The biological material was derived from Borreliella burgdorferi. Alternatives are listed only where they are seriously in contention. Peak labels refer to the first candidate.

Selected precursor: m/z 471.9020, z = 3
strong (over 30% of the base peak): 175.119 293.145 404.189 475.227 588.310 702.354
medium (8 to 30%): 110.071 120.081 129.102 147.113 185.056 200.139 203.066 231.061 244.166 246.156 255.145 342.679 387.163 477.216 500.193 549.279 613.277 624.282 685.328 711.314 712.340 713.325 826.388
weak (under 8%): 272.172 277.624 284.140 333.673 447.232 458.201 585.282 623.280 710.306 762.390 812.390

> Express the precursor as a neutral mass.
Multiplying (m/z − 1.00728) by 3 gives a neutral mass of 1412.684 Da.

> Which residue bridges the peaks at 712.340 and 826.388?
Gap of 114.048 observed, consistent with residue mass 114.043 for asparagine (N).

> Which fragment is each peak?
475.227 (y4), 702.354 (y6), 175.119 (y1), 404.189 (y3), 588.310 (y5), 613.277 (b6), 342.679 (y6-H2O²⁺), 826.388 (b8), 685.328 (y6-NH3), 500.193 (b5), 110.071 (Imm-H), 549.279 (b6-CH4SO), 712.340 (b7), 387.163 (y3-NH3), 585.282 (a6), 458.201 (y4-NH3), 762.390 (b8-CH4SO)

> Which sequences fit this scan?
GTGHM(ox)IVNIANDR (confident)